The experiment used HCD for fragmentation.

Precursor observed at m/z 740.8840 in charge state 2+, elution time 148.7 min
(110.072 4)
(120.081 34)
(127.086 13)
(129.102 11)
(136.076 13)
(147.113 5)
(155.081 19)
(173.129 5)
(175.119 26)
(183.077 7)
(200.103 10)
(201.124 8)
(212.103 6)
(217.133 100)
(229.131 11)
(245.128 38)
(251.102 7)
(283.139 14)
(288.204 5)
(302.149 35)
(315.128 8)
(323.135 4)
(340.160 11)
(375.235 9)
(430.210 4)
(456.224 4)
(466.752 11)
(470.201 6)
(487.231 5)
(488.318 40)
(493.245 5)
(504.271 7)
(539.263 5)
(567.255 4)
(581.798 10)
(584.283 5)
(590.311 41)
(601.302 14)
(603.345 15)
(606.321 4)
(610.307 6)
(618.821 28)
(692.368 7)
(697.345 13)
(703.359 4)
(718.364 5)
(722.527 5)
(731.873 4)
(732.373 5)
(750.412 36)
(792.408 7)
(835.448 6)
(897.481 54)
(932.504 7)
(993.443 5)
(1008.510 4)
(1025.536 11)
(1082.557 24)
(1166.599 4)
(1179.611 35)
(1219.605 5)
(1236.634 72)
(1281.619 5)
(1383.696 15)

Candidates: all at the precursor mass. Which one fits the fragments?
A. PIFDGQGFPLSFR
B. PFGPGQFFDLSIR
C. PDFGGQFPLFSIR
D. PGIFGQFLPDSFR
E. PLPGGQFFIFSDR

Option B: PFGPGQFFDLSIR. A count of matched b and y ions gives 4 for A, 19 for B, 5 for C, 4 for D and 3 for E.

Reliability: 99%
Assignments: 120.081 [imm. F]; 127.086 [int. GP-28]; 155.081 [int. GP]; 173.129 [int. LS-28]; 175.119 [y1]; 201.124 [int. LS]; 212.103 [int. GPG]; 217.133 [a2]; 245.128 [b2]; 283.139 [int. PGQ]; 288.204 [y2]; 302.149 [b3]; 340.160 [int. GPGQ]; 375.235 [y3]; 430.210 [int. PGQF]; 456.224 [b5]; 488.318 [y4]; 504.271 [y8-18^2+]; 567.255 [b6-17]; 581.798 [y10-17^2+]; 584.283 [b6]; 590.311 [y10^2+]; 603.345 [y5]; 610.307 [y11-17^2+]; 618.821 [y11^2+]; 731.873 [precursor-18^2+]; 732.373 [precursor-17^2+]; 750.412 [y6]; 897.481 [y7]; 993.443 [b9]; 1008.510 [y8-17]; 1025.536 [y8]; 1082.557 [y9]; 1179.611 [y10]; 1219.605 [y11-17]; 1236.634 [y11]; 1383.696 [y12]